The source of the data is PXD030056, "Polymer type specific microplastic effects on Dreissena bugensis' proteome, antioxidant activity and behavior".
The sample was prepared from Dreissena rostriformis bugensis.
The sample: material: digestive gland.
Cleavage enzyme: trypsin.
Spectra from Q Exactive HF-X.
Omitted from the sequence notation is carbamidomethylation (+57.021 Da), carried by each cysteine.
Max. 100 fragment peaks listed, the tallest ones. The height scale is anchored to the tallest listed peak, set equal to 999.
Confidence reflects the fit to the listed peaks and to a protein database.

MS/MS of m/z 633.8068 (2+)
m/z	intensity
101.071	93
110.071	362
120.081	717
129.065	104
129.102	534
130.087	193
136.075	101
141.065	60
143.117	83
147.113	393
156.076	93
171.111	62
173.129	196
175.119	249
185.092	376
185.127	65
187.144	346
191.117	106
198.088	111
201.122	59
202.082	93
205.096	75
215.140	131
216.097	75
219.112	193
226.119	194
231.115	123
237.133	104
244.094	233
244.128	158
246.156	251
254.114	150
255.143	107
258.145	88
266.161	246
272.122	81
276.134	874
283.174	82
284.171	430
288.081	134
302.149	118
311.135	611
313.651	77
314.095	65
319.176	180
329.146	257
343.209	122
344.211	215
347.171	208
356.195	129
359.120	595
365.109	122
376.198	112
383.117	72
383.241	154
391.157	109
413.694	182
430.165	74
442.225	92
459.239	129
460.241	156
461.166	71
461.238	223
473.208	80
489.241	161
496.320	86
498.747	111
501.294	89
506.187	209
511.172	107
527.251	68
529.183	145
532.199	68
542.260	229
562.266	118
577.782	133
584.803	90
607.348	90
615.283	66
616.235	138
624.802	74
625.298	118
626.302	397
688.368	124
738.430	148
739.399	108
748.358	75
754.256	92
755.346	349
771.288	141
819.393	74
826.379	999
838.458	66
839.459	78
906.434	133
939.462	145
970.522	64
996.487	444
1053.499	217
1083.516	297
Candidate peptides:
1. [Gln->pyro-Glu]-QDSNTNQLVHK: 90%
Mods: cyclisation to pyroglutamate on the N-terminus
Backbone bonds with an ion: 7 of 10
Measured neutral mass: 1265.599 Da
Fragment annotation:
Imm-Q: 101.071
Imm-H: 110.071
y1-H2O: 129.102
y1-NH3: 130.087
y1: 147.113
y2-H2O: 266.161
y2: 284.171
b3: 314.095
y3: 383.241
y4: 496.320
b5-H2O: 511.172
b5: 529.183
y5-NH3: 607.348
parent-H2O^2: 624.802
parent-NH3^2: 625.298
y6: 738.430
b7-NH3: 754.256
b7: 771.288
y7: 839.459